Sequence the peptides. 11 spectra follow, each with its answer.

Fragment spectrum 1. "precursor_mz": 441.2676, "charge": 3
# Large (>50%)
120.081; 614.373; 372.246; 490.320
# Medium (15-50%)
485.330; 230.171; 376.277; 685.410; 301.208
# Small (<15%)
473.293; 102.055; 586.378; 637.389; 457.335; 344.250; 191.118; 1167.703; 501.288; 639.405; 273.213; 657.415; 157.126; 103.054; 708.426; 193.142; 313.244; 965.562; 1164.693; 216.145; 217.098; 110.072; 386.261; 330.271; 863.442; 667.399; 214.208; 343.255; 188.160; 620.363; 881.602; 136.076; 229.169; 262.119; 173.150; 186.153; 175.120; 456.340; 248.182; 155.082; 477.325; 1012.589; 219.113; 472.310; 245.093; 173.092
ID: (+229.16)-AAIEAFNK(+229.16)
Conf.: 0.99
Could also be: none found
Modifications: a TMT 6/10/11-plex tag on the N-terminus and a TMT 6/10/11-plex tag on K8 | Residues whose order the peaks leave open: none
Peak annotations:
102.06 immonium E
120.08 immonium F
191.12 AF-28 internal
219.11 AF internal
230.17 tag ion
262.12 FN internal
273.21 a1
301.21 b1
344.25 a2
372.25 b2
376.28 y1
457.34 a3
472.31 y2-18
473.29 y2-17
485.33 b3
490.32 y2
586.38 a4
614.37 b4
620.36 y3-17
637.39 y3
657.42 a5
667.40 b5-18
685.41 b5
708.43 y4

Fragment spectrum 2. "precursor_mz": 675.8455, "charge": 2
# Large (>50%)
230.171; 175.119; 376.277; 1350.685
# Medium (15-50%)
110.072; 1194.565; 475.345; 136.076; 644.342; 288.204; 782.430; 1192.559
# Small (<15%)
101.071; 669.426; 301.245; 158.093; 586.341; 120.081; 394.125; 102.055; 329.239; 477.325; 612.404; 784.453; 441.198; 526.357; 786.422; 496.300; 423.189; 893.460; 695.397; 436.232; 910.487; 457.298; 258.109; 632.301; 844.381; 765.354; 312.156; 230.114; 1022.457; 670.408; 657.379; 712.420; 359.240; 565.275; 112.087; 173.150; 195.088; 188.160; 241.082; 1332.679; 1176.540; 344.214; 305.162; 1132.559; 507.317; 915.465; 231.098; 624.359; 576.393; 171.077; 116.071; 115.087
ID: (+229.16)-VQEAEENFR
Conf.: 0.99
Could also be: none found
Modifications: a TMT 6/10/11-plex tag on the N-terminus | Residues whose order the peaks leave open: N7-F8
Peak annotations:
101.07 immonium Q
102.06 immonium E
112.09 immonium R-17
120.08 immonium F
158.09 y1-17
175.12 y1
230.17 tag ion
301.25 a1
305.16 y2-17
329.24 b1
436.23 y3
457.30 b2
565.28 y4
586.34 b3
657.38 b4
765.35 y6
786.42 b5
915.47 b6
1022.46 y8
1350.69 parent

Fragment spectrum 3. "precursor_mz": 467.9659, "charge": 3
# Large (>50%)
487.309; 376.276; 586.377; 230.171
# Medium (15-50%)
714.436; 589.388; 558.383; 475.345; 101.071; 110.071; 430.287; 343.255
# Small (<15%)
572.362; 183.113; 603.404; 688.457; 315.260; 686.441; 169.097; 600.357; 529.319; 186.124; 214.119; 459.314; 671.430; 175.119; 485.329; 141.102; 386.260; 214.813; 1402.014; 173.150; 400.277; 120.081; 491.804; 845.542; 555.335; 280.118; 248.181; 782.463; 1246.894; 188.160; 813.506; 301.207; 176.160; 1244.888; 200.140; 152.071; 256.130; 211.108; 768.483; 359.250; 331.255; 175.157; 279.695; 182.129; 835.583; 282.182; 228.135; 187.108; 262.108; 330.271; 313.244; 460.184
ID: (+229.16)-ISGVQVNVK(+229.16)
Conf.: 0.99
Could also be: none found
Modifications: a TMT 6/10/11-plex tag on the N-terminus and a TMT 6/10/11-plex tag on K9 | Residues whose order the peaks leave open: none
Peak annotations:
101.07 immonium Q
186.12 VN-28 internal
200.14 VQ-28 internal
214.12 VN internal
228.14 VQ internal
230.17 tag ion
315.26 a1
343.26 b1
359.25 y1-17
376.28 y1
430.29 b2
459.31 a3
475.35 y2
487.31 b3
558.38 a4
572.36 y3-17
586.38 b4
589.39 y3
671.43 y4-17
686.44 a5
688.46 y4
714.44 b5
813.51 b6

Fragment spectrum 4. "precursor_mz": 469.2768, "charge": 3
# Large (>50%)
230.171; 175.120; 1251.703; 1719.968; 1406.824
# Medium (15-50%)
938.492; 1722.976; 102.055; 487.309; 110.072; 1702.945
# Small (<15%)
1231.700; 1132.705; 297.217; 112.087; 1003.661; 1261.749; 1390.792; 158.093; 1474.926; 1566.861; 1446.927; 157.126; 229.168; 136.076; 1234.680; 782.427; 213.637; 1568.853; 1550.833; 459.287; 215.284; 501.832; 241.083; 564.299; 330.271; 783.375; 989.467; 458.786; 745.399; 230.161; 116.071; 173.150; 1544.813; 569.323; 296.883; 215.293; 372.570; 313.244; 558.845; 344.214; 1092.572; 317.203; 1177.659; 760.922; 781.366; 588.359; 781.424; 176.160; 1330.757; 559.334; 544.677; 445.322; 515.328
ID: (+229.16)-SK(+229.16)QNLSDR
Conf.: 0.90
Could also be: none found
Modifications: a TMT 6/10/11-plex tag on the N-terminus and a TMT 6/10/11-plex tag on K2 | Residues whose order the peaks leave open: K2-N4
Peak annotations:
112.09 immonium R-17
158.09 y1-17
175.12 y1
230.17 tag ion
317.20 b1
458.79 b4(2+)
459.29 b4(2+) M+1
515.33 b5(2+)
558.85 b6(2+)
1231.70 b7

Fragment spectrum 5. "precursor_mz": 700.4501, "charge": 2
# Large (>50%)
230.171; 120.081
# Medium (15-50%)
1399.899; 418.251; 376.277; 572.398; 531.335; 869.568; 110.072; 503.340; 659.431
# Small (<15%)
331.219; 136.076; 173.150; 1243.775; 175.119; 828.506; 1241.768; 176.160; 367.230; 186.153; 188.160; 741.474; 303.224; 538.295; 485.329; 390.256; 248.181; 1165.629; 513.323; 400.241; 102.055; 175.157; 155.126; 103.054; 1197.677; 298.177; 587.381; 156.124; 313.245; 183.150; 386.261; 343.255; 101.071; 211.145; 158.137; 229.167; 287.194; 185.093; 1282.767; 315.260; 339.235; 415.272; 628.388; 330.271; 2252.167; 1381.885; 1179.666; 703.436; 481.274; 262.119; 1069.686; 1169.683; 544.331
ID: (+229.16)-TSLPLSPVK(+229.16)
Conf.: 0.99
Could also be: none found
Modifications: a TMT 6/10/11-plex tag on the N-terminus and a TMT 6/10/11-plex tag on K9 | Residues whose order the peaks leave open: P7-V8
Peak annotations:
230.17 tag ion
298.18 SLP internal
303.22 a1
331.22 b1
376.28 y1
390.26 a2
400.24 b2-18
418.25 b2
503.34 a3
513.32 b3-18
531.34 b3
572.40 y3
628.39 b4
659.43 y4
741.47 b5
828.51 b6
869.57 y6
1069.69 y8
1399.90 parent

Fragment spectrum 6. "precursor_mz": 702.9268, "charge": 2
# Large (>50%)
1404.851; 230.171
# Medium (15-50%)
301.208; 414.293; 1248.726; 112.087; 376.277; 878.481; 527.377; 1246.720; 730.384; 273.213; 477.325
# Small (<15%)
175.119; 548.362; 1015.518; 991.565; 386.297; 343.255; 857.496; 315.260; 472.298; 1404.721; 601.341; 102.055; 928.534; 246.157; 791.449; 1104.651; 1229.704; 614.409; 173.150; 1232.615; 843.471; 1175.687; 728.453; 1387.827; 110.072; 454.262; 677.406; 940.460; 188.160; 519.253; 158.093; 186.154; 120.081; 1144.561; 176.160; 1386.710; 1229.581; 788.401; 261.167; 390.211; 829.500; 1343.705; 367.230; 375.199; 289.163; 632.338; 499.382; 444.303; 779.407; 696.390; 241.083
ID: (+229.16)-AILSNEATK(+229.16)
Conf.: 0.99
Could also be: none found
Modifications: a TMT 6/10/11-plex tag on the N-terminus and a TMT 6/10/11-plex tag on K9 | Residues whose order the peaks leave open: none
Peak annotations:
102.06 immonium E
230.17 tag ion
273.21 a1
301.21 b1
376.28 y1
386.30 a2
414.29 b2
477.33 y2
499.38 a3
527.38 b3
548.36 y3
614.41 b4
677.41 y4
728.45 b5
791.45 y5
829.50 a6
857.50 b6
878.48 y6
928.53 b7
991.57 y7
1104.65 y8
1404.85 parent

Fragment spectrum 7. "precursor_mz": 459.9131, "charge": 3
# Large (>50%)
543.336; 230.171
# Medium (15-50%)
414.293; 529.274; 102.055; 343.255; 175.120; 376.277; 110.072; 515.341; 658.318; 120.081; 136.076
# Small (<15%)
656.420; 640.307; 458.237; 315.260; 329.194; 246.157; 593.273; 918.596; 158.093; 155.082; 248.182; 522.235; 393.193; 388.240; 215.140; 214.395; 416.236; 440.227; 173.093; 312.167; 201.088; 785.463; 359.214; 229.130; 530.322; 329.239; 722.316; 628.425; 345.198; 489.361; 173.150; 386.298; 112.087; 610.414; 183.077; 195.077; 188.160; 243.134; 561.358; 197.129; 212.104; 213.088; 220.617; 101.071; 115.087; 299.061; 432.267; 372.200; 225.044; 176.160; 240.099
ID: (+229.16)-IAEIEAEM(+15.99)AR
Conf.: 0.99
Could also be: none found
Modifications: a TMT 6/10/11-plex tag on the N-terminus and oxidation on M8 | Residues whose order the peaks leave open: none
Peak annotations:
102.06 immonium E
112.09 immonium R-17
158.09 y1-17
173.09 AE-28 internal
175.12 y1
183.08 AE-18 internal
201.09 AE internal
215.14 EI-28 internal
229.13 y2-17
230.17 tag ion
243.13 EI internal
246.16 y2
315.26 a1
329.19 y3-64
343.26 b1
386.30 a2
393.19 y3
414.29 b2
458.24 y4-64
515.34 a3
522.24 y4
529.27 y5-64
543.34 b3
593.27 y5
628.43 a4
656.42 b4
658.32 y6-64
722.32 y6
785.46 b5

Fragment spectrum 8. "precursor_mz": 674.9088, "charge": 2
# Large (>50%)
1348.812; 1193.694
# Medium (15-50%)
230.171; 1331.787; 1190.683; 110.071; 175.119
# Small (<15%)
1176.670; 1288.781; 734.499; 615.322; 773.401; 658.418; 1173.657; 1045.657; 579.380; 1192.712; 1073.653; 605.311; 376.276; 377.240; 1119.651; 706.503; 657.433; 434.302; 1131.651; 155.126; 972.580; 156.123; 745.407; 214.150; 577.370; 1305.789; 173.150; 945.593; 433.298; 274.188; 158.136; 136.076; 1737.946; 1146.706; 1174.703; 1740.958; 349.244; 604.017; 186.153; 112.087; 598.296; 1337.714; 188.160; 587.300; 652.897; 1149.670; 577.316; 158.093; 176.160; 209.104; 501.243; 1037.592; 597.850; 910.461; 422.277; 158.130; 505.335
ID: (+229.16)-FK(+229.16)PNQTR
Conf.: 0.90
Could also be: none found
Modifications: a TMT 6/10/11-plex tag on the N-terminus and a TMT 6/10/11-plex tag on K2 | Residues whose order the peaks leave open: P3-N4
Peak annotations:
112.09 immonium R-17
158.09 y1-17
175.12 y1
230.17 tag ion
349.24 a1
377.24 b1
501.24 y4-17
598.30 y5-17
615.32 y5
706.50 a2
734.50 b2
945.59 b4
972.58 y6
1045.66 a5
1073.65 b5
1146.71 a6
1174.70 b6
1348.81 parent

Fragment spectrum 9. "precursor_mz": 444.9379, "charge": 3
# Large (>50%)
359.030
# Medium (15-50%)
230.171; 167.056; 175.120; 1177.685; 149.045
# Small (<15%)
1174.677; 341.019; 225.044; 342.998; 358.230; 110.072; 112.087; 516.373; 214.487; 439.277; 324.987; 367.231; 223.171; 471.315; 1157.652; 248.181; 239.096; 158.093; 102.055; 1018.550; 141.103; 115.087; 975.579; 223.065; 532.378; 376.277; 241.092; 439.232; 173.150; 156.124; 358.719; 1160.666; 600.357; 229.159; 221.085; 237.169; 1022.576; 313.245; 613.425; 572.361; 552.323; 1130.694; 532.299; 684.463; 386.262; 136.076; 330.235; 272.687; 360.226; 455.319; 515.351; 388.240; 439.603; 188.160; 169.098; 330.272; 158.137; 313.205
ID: (+229.16)-QLENSK(+229.16)R
Conf.: 0.90
Could also be: none found
Modifications: a TMT 6/10/11-plex tag on the N-terminus and a TMT 6/10/11-plex tag on K6 | Residues whose order the peaks leave open: N4-S5
Peak annotations:
102.06 immonium E
112.09 immonium R-17
158.09 y1-17
175.12 y1
230.17 tag ion
330.24 a1
358.23 b1
358.72 y4-17(2+)
367.23 y4(2+)
471.32 b2
515.35 y2-17
532.38 y2
572.36 a3
600.36 b3
975.58 y6

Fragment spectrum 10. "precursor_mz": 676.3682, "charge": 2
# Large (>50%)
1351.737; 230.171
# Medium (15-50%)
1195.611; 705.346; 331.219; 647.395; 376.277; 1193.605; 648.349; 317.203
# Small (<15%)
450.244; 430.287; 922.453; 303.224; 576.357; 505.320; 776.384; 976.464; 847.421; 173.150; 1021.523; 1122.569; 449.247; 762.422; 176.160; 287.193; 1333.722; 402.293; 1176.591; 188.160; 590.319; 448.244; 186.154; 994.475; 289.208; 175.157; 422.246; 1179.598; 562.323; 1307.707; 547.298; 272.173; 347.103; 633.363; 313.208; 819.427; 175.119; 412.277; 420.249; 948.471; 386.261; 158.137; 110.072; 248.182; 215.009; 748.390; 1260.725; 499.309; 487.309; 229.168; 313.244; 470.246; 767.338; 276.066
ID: (+229.16)-TVC(+57.02)DAAEK(+229.16)
Conf.: 0.99
Could also be: none found
Modifications: a TMT 6/10/11-plex tag on the N-terminus, carbamidomethylation on C3 and a TMT 6/10/11-plex tag on K8 | Residues whose order the peaks leave open: none
Peak annotations:
230.17 tag ion
303.22 a1
331.22 b1
347.10 C(+57.02)DA internal
376.28 y1
402.29 a2
412.28 b2-18
430.29 b2
487.31 y2-18
505.32 y2
562.32 a3
576.36 y3
590.32 b3
647.40 y4
705.35 b4
748.39 a5
762.42 y5
776.38 b5
819.43 a6
847.42 b6
922.45 y6
948.47 a7
976.46 b7
1021.52 y7
1351.74 parent

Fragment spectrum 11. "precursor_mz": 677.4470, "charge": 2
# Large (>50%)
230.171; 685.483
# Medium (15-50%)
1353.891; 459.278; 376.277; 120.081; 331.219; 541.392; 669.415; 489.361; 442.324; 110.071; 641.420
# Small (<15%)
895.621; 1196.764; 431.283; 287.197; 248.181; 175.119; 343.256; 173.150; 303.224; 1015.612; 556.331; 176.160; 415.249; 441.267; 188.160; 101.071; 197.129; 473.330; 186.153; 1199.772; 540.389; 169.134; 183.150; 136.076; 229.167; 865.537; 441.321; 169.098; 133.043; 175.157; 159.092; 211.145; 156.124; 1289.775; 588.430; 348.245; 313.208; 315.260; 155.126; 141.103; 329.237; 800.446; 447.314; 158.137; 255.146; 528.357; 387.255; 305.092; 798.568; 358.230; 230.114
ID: (+229.16)-TQPIPVLK(+229.16)
Conf.: 0.99
Could also be: none found
Modifications: a TMT 6/10/11-plex tag on the N-terminus and a TMT 6/10/11-plex tag on K8 | Residues whose order the peaks leave open: none
Peak annotations:
101.07 immonium Q
230.17 tag ion
303.22 a1
331.22 b1
376.28 y1
431.28 a2
441.27 b2-18
459.28 b2
489.36 y2
556.33 b3
588.43 y3
641.42 a4
669.42 b4
685.48 y4
798.57 y5
865.54 b6
895.62 y6
1353.89 parent

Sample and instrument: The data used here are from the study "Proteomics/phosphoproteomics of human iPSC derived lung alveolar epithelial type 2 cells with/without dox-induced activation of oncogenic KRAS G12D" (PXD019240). Taxon: Homo sapiens. Enzyme used for proteolysis: trypsin. Data acquired on Q Exactive HF-X. Fragments with a clear isotope pattern were recalculated as singly charged ions.